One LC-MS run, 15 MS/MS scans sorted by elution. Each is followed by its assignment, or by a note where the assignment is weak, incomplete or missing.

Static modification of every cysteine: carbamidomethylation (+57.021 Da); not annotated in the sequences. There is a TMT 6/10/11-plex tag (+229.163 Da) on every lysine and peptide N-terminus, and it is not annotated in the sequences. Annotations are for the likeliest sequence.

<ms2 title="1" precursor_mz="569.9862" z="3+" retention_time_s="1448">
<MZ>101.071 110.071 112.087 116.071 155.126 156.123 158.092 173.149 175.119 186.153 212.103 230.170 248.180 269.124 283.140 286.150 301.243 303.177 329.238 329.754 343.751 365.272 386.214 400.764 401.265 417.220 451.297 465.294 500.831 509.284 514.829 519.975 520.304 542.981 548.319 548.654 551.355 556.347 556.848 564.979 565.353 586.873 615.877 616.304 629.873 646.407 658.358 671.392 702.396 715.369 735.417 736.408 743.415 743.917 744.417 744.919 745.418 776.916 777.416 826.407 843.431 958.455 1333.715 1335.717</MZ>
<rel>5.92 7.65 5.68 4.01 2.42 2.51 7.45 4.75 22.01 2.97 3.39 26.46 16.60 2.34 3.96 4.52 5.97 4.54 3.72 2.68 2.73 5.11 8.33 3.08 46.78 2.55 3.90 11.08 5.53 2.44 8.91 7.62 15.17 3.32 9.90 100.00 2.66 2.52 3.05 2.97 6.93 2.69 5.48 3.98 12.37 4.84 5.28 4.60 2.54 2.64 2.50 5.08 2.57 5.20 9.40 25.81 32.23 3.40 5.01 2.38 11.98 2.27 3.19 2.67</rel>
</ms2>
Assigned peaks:
parent-CH4SO^3: 548.654
b3^2: 401.265
intact tag: 230.170
y1: 175.119
b7^2: 629.873
y7-CH4SO: 843.431
b4^2: 465.294
b5^2: 514.829
y3-CH4SO: 386.214
y1-NH3: 158.092
b6^2: 565.353
a1: 301.243
imm. Q: 101.071
imm. R-NH3: 112.087
y2: 303.177
y2-NH3: 286.150
y5-CH4SO: 616.304
b1: 329.238
b6-H2O^2 M+1: 556.848
b2^2: 343.751
y6-CH4SO: 715.369
b6-H2O^2: 556.347
y8-CH4SO: 958.455
Best hit: VKDQVTEM[+15.9949]QR
Estimated probability: 0.75
Other candidates: none of these - 0.25

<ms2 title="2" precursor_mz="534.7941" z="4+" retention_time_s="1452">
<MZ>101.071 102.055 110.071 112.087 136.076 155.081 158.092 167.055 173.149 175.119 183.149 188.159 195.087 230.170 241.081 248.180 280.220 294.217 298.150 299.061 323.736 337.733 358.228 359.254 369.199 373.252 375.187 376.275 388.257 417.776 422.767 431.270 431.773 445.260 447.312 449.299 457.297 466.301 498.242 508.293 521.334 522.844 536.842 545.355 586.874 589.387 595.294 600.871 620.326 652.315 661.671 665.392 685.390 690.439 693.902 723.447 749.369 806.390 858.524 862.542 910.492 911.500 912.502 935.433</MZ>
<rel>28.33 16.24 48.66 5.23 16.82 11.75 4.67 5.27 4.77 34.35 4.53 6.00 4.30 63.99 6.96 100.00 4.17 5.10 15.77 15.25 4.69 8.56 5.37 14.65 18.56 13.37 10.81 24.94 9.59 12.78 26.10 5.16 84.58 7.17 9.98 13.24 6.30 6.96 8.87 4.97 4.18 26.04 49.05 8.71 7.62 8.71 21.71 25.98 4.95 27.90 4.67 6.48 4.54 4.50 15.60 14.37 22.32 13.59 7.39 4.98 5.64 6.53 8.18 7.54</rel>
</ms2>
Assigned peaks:
b4^2: 431.773
intact tag: 230.170
b6^2: 536.842
imm. H: 110.071
y1: 175.119
imm. Q: 101.071
y6: 652.315
b4-H2O^2: 422.767
b7^2: 600.871
y7: 749.369
y5: 595.294
y3: 369.199
imm. E: 102.055
y5^2: 298.150
b9^2: 693.902
y8: 806.390
internal-GP: 155.081
y7^2: 375.187
b3^2: 388.257
y4: 498.242
b2^2: 337.733
b14^2: 912.502
y9: 935.433
b8^2: 665.392
imm. R-NH3: 112.087
b1^2: 294.217
b4: 862.542
y1-NH3: 158.092
b9-NH3^2: 685.390
internal-GH: 195.087
Best hit: KSTSPLQEGPGPEGHR via the M+1 peak
Estimated probability: 0.99

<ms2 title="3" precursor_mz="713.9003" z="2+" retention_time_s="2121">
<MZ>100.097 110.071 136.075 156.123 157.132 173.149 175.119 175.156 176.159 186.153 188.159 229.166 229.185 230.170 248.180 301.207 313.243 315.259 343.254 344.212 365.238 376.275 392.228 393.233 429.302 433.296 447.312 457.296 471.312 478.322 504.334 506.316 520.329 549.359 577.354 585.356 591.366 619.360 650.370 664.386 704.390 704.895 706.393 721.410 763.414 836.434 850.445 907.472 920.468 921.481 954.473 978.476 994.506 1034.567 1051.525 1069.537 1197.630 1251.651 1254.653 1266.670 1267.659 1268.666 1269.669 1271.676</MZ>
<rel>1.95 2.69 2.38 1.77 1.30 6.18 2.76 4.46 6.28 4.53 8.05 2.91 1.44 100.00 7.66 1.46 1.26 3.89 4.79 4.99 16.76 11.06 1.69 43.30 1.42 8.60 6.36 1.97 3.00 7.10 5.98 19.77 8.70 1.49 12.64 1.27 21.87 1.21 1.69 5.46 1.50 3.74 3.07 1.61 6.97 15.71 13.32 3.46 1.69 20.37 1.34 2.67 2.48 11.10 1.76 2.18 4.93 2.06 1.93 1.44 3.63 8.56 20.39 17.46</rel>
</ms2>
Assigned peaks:
intact tag: 230.170
b1: 393.233
y4: 591.366
y8: 921.481
b2: 506.316
a1: 365.238
b6: 836.434
y7: 850.445
b3: 577.354
y9: 1034.567
y1: 376.275
y3: 520.329
y2: 433.296
a2: 478.322
y6: 763.414
b4: 664.386
parent-H2O^2: 704.895
b7: 907.472
y5: 706.393
b8: 994.506
imm. Y: 136.075
b9: 1051.525
b5: 721.410
a3: 549.359
Best hit: YIASGDASGK
Estimated probability: 0.99

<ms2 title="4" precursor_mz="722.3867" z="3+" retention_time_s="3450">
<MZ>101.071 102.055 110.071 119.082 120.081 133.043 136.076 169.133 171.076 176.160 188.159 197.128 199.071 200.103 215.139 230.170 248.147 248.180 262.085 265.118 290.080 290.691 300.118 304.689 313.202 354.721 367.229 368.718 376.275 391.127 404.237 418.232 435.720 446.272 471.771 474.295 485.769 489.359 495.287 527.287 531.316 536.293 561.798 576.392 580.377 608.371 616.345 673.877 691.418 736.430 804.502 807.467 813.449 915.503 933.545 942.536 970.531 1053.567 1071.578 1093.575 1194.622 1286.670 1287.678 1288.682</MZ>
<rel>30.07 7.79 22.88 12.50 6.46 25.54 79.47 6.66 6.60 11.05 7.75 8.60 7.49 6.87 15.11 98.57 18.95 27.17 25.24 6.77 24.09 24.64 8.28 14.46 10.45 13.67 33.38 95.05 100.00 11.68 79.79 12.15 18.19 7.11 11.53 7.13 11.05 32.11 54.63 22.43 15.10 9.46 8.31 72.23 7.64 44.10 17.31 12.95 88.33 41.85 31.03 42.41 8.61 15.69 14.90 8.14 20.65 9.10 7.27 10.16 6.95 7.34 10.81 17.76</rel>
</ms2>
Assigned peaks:
y1: 376.275
intact tag: 230.170
b4^2: 368.718
y4: 691.418
b5^2: 404.237
imm. Y: 136.076
y3: 576.392
b2: 495.287
b3: 608.371
b5: 807.467
b4: 736.430
b1: 367.229
y2: 489.359
y5: 804.502
imm. Q: 101.071
imm. C(cam): 133.043
internal-TC: 262.085
internal-CE: 290.080
imm. H: 110.071
b7-H2O^2: 527.287
b6: 970.531
b2^2: 248.147
y6: 933.545
b3^2: 304.689
internal-TCE: 391.127
b6^2: 485.769
y7: 1093.575
b7^2: 536.293
b7-H2O: 1053.567
a6: 942.536
imm. E: 102.055
a3: 580.377
b7: 1071.578
y8: 1194.622
internal-QA: 200.103
internal-YT: 265.118
Best hit: HQIQAYTCEIDSLK via the M+1 peak
Estimated probability: 0.99

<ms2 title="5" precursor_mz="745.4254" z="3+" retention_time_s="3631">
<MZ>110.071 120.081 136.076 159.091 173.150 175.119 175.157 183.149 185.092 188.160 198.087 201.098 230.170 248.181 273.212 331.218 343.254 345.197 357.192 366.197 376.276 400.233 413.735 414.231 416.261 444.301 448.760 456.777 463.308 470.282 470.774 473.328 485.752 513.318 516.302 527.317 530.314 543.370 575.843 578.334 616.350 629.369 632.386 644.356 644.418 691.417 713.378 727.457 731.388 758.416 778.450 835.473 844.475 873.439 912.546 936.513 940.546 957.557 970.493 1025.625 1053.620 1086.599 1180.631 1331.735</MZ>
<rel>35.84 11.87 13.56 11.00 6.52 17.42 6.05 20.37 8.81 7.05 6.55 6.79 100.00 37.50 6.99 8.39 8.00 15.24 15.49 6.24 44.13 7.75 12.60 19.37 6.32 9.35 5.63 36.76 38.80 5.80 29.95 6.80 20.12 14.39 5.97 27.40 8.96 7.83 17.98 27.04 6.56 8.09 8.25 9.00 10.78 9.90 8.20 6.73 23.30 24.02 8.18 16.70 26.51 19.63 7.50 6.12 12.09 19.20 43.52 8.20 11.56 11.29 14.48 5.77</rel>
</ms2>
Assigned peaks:
intact tag: 230.170
y9: 970.493
b6^2: 470.774
b7^2: 527.317
y7: 758.416
y9^2: 485.752
y8: 873.439
b5^2: 414.231
b8^2: 575.843
y1: 175.119
y11: 1180.631
b6: 940.546
b7: 1053.620
b9^2: 632.386
a7: 1025.625
a6: 912.546
y4: 416.261
b15-NH3^2: 936.513
Best hit: NREPTIIPIPN[+0.9840]ENVAIGR via the M+1 peak
Estimated probability: 0.90

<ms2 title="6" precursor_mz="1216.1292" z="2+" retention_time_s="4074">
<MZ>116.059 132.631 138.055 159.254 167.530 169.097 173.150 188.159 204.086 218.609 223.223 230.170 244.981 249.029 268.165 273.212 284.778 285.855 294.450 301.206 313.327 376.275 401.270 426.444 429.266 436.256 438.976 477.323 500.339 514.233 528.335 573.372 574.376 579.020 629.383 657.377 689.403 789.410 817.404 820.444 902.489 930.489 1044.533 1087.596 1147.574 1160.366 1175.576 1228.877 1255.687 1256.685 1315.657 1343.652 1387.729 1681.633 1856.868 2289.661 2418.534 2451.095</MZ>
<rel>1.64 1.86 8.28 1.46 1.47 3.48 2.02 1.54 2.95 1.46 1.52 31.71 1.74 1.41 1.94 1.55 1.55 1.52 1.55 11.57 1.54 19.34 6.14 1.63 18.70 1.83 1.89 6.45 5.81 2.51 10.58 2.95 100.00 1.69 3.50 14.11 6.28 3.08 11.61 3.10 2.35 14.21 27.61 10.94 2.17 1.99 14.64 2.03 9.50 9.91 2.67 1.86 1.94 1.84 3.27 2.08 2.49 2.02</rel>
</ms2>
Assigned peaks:
y3: 574.376
intact tag: 230.170
b7: 1044.533
y1: 376.275
b2: 429.266
b8: 1175.576
b6: 930.489
b4: 657.377
b5: 817.404
b1: 301.206
y8: 1087.596
b3: 528.335
y10 M+1: 1256.685
y10: 1255.687
y2: 477.323
y4: 689.403
a2: 401.270
a3: 500.339
a4: 629.383
internal-PA: 169.097
y5: 820.444
a5: 789.410
internal-PAVMD: 514.233
y6-NH3: 902.489
a8: 1147.574
internal-PAV: 268.165
b10: 1343.652
internal-PAPAV: 436.256
a1: 273.212
Best hit: AQVECLNMPAPAVMDPTK via the M+1 peak
Estimated probability: 0.99

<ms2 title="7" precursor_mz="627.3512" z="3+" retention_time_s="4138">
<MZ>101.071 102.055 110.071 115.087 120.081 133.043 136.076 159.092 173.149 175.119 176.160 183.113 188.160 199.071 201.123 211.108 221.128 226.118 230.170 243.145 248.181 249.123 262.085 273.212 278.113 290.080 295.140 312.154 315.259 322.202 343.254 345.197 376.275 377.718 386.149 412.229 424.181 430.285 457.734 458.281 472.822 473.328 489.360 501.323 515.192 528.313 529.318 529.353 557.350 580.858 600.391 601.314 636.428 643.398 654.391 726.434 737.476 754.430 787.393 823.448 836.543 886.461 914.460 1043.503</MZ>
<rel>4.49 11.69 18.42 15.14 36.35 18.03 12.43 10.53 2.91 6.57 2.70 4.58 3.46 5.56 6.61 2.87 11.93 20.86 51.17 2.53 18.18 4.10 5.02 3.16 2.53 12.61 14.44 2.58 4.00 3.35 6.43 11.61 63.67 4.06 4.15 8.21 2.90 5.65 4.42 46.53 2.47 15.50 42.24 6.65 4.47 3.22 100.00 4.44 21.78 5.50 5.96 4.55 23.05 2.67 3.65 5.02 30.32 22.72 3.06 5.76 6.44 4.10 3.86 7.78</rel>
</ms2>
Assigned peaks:
b3: 529.318
y1: 376.275
intact tag: 230.170
b2: 458.281
y2: 489.360
imm. F: 120.081
y4: 737.476
y3: 636.428
b5: 754.430
internal-PQ: 226.118
imm. C(cam): 133.043
internal-CE: 290.080
internal-TF-CO: 221.128
imm. E: 102.055
b1: 345.197
b7: 1043.503
a3: 501.323
internal-VT: 201.123
y5: 836.543
a2: 430.285
internal-CE-CO: 262.085
a5: 726.434
internal-VT-H2O: 183.113
imm. Q: 101.071
internal-PQCE: 515.192
internal-PQC: 386.149
internal-TF: 249.123
a6: 886.461
b6: 914.460
Best hit: DLAPQCEVTFLK via the M+1 peak
Estimated probability: 0.99

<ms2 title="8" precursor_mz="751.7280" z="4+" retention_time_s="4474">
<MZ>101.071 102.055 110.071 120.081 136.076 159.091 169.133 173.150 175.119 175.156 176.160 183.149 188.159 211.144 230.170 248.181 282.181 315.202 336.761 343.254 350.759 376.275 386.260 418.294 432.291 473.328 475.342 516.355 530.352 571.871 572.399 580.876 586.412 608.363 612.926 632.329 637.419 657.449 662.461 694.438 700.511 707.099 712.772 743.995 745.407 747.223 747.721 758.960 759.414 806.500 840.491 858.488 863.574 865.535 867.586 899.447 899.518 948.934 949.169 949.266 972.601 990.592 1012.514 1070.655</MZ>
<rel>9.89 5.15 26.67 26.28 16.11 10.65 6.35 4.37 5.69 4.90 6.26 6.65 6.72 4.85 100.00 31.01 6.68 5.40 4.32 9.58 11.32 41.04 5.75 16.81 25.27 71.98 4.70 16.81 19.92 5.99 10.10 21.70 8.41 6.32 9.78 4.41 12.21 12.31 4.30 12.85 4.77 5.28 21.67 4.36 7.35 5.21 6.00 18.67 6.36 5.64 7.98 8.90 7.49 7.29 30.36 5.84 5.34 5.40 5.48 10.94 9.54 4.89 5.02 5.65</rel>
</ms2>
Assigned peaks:
intact tag: 230.170
y2: 473.328
y1: 376.275
y6: 867.586
b3^2: 432.291
b6^2: 580.876
b12^3: 712.772
b5^2: 530.352
b9^2: 758.960
imm. Y: 136.076
b8^2: 694.438
y4: 657.449
b7^2: 637.419
b2^2: 350.759
y7^2: 612.926
b1: 343.254
y13^2: 972.601
y3: 586.412
b10^2: 840.491
b3: 863.574
y11^2: 865.535
internal-PIA: 282.181
internal-PI-CO: 183.149
b6-H2O^2: 571.871
y15^2: 1070.655
b15^3: 806.500
parent-NH3^4: 747.223
imm. E: 102.055
internal-PI: 211.144
b2: 700.511
y9^2: 743.995
y8^2: 662.461
Best hit: LKYPVTLNEYVKPIALPK via the M+1 peak
Estimated probability: 0.99

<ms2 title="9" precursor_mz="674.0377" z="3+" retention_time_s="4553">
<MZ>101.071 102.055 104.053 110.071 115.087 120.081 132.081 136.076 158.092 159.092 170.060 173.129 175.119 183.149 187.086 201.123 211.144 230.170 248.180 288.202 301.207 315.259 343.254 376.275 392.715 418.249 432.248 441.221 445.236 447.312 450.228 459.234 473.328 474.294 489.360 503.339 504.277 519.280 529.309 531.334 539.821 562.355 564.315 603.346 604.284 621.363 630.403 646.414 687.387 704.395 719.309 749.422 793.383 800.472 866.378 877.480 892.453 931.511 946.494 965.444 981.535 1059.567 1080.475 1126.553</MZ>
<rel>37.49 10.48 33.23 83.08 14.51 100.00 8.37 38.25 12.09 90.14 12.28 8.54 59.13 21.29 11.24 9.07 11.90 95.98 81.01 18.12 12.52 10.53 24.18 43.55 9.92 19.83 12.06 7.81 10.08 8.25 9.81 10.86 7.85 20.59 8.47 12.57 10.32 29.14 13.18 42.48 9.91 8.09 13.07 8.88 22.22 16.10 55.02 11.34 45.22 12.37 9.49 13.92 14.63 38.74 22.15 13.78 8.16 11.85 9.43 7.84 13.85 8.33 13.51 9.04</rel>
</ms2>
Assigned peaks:
intact tag: 230.170
y1: 175.119
b4: 687.387
b5: 800.472
imm. Q: 101.071
imm. M: 104.053
b1: 343.254
y2: 288.202
y6: 704.395
y1-NH3: 158.092
b6: 931.511
a1: 315.259
imm. E: 102.055
y4: 504.277
y8: 946.494
y5: 603.346
Best hit: LQTDLMAANQTVSELR via the M+1 peak
Estimated probability: 0.90

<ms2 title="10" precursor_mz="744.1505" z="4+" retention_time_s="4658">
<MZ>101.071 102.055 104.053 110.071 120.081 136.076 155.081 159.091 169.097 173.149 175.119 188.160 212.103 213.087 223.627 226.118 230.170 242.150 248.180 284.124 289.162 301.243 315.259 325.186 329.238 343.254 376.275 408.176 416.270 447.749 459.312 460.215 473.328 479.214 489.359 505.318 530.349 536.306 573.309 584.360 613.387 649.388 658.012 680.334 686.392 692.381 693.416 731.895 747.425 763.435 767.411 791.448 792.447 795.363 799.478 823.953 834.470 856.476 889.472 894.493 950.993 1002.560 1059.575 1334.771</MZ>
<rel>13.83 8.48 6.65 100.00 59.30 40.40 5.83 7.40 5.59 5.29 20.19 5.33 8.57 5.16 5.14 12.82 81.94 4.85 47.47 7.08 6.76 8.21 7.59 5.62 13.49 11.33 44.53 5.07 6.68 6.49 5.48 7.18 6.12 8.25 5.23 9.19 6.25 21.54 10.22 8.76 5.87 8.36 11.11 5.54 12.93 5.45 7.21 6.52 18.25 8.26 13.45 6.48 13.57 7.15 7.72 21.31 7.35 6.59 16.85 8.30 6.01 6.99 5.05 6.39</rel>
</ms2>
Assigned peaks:
imm. H: 110.071
intact tag: 230.170
imm. Y: 136.076
y1: 175.119
imm. Q: 101.071
b4: 686.392
b3: 573.309
imm. E: 102.055
b5: 799.478
y6: 795.363
y2: 289.162
y16-NH3^2: 950.993
internal-PNI: 325.186
y5: 680.334
Best hit: EVDILQQLQHPNIVALHDVYENR via the M+1 peak
Estimated probability: 0.55
Other candidates: LRSTRPDSPSGCVTPSRLTNGEK - 0.15; none of these - 0.30

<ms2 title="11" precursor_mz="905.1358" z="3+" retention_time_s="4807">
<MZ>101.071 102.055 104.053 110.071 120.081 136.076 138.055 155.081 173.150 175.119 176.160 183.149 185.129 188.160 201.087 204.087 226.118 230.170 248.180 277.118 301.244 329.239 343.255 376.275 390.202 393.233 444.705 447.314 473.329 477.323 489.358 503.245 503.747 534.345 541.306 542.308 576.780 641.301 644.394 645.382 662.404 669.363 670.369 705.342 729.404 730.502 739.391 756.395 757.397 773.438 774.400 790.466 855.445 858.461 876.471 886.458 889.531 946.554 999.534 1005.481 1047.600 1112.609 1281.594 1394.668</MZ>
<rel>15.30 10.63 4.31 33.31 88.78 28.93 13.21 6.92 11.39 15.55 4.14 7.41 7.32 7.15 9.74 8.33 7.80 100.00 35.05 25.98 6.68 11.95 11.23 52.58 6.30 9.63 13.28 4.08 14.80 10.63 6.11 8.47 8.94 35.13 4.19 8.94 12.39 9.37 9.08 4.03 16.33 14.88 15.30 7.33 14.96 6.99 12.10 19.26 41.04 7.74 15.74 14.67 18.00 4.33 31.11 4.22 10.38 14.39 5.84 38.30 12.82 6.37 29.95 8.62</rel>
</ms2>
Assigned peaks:
intact tag: 230.170
imm. F: 120.081
y1: 376.275
b8: 1005.481
y3: 534.345
b10: 1281.594
y4: 662.404
imm. Q: 101.071
y5: 790.466
y7: 946.554
y8: 1047.600
y2: 477.323
imm. E: 102.055
y6: 889.531
y4-H2O: 644.394
b11: 1394.668
y5-NH3: 773.438
b4: 705.342
internal-FEI: 390.202
y4-NH3: 645.382
Best hit: WSSDGSGVFEIAEATGVQQGTK via the M+1 peak
Estimated probability: 0.99

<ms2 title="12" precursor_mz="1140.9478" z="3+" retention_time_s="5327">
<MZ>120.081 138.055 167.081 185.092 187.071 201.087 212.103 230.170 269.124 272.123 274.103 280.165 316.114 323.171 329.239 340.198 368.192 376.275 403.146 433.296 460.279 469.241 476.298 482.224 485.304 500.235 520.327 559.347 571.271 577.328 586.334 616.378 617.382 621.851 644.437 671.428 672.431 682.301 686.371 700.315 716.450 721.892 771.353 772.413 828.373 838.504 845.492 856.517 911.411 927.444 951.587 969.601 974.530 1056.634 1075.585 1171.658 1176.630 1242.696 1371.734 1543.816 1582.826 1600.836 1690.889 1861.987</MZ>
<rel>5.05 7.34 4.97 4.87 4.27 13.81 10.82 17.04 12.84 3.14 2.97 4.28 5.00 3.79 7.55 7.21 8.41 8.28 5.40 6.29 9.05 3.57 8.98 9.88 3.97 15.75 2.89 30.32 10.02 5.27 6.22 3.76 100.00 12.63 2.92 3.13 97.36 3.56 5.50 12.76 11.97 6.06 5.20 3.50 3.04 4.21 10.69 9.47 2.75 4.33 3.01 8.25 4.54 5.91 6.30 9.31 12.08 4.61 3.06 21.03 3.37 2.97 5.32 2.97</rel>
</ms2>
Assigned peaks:
y4: 617.382
b4: 672.431
b3: 559.347
intact tag: 230.170
internal-PSLSD: 500.235
internal-AE: 201.087
y9: 1176.630
y5: 716.450
y6: 845.492
internal-PSLSDA: 571.271
b6: 856.517
b9: 1171.658
b2: 460.279
y1: 376.275
b7: 969.601
b1: 329.239
y8: 1075.585
y2: 433.296
b8: 1056.634
internal-SDAE: 403.146
imm. F: 120.081
internal-DAE: 316.114
internal-PS-H2O: 167.081
internal-PS: 185.092
b10: 1242.696
y7: 974.530
internal-DA: 187.071
b6-H2O: 838.504
b14-H2O: 1582.826
internal-AEA: 272.123
b11: 1371.734
b7-H2O: 951.587
b14: 1600.836
internal-SDA: 274.103
a4: 644.437
y3: 520.327
Best hit: VMVIPSLSDAEAASLFP[+15.9949]NGVTTEEVPSGK via the M+1 peak
Estimated probability: 0.90

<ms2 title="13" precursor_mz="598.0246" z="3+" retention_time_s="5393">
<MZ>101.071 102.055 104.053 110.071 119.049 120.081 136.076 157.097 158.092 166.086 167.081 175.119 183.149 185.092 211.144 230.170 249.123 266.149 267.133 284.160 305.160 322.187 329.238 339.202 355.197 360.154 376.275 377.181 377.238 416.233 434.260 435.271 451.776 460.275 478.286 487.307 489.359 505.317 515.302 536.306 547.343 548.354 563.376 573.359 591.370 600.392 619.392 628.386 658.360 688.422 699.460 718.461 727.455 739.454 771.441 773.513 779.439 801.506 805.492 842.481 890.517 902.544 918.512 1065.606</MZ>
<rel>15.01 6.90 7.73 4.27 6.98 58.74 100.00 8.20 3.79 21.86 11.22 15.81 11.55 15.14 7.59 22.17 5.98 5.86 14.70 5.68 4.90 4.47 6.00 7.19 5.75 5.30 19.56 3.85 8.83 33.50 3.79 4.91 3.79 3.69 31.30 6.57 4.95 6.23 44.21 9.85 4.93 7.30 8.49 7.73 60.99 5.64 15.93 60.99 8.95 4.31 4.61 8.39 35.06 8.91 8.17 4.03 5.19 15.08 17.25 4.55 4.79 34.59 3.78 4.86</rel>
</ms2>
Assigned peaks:
imm. Y: 136.076
b4: 628.386
imm. F: 120.081
b3: 515.302
b5: 727.455
y8: 902.544
b2: 416.233
intact tag: 230.170
y7: 805.492
y5: 619.392
y1: 175.119
internal-PS: 185.092
internal-PS-H2O: 167.081
y6: 718.461
internal-PS-CO: 157.097
y4: 548.354
a3: 487.307
internal-PSV-H2O: 266.149
internal-PSVA: 355.197
internal-PSV: 284.160
a4: 600.392
y3: 435.271
y2-NH3: 305.160
y9: 1065.606
b6: 890.517
a5: 699.460
y2: 322.187
y8^2: 451.776
y1-NH3: 158.092
Best hit: ADVIVYPSVALLFR
Estimated probability: 0.99

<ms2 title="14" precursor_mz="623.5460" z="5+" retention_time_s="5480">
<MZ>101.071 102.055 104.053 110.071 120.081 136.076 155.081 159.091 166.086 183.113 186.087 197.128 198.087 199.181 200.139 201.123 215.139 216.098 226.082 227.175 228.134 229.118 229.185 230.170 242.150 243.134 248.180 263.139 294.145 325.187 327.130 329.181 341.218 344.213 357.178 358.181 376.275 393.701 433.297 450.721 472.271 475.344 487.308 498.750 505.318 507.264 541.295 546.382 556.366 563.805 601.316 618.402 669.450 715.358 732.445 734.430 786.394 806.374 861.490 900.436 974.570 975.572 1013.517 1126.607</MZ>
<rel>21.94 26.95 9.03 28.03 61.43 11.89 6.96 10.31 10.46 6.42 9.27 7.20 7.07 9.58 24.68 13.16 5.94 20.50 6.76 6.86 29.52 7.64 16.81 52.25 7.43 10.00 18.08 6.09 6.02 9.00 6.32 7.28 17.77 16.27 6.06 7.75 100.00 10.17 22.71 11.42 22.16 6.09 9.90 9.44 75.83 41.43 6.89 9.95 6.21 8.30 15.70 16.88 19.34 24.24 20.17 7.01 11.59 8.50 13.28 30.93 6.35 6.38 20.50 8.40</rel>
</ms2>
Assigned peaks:
y1: 376.275
y2: 505.318
intact tag: 230.170
b6: 900.436
imm. E: 102.055
b4: 715.358
b2: 472.271
imm. Q: 101.071
b7: 1013.517
y4: 732.445
internal-NLI: 341.218
y3: 618.402
b1: 344.213
b3: 601.316
y5: 861.490
b5: 786.394
y2-H2O: 487.308
b8: 1126.607
internal-NIT: 329.181
y6 M+1: 975.572
y6: 974.570
internal-DLQ: 357.178
Best hit: NQENANLILNITDLQSQLENLEK via the M+1 peak
Estimated probability: 0.95

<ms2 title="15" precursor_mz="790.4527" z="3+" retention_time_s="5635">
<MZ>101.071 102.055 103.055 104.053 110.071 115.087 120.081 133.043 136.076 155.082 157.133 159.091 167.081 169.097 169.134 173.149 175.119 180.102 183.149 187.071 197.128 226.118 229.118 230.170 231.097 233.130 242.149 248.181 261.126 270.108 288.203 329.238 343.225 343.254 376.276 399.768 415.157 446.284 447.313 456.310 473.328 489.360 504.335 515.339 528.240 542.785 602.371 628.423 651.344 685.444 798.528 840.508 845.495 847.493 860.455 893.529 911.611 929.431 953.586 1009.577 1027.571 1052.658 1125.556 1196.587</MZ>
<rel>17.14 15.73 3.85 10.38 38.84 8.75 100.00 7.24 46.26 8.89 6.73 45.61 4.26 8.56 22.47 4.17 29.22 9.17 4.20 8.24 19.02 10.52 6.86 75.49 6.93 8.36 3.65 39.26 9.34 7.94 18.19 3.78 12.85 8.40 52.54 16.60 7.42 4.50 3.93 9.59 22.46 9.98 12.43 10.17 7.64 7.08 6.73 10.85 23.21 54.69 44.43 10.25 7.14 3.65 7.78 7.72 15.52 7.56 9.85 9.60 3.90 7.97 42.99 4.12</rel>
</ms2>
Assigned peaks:
intact tag: 230.170
b5: 685.444
imm. Y: 136.076
b6: 798.528
y9: 1125.556
y1: 175.119
y5: 651.344
y2: 288.203
imm. E: 102.055
b7: 911.611
b4: 628.423
imm. M: 104.053
b3: 515.339
y7: 929.431
y10: 1196.587
Best hit: SVVLGLLM[+15.9949]LAPVYDAYELR via the M+2 peak
Estimated probability: 0.90

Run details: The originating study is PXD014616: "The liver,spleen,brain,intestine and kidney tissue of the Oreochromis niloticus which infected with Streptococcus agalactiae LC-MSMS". The sample was obtained from Oreochromis niloticus niloticus. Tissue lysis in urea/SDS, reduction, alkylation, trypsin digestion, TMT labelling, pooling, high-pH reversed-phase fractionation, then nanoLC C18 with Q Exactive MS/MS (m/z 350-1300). Sample details: fraction: 10. Enzymatic digestion was performed using trypsin. Which instrument and fragmentation? Q Exactive and HCD.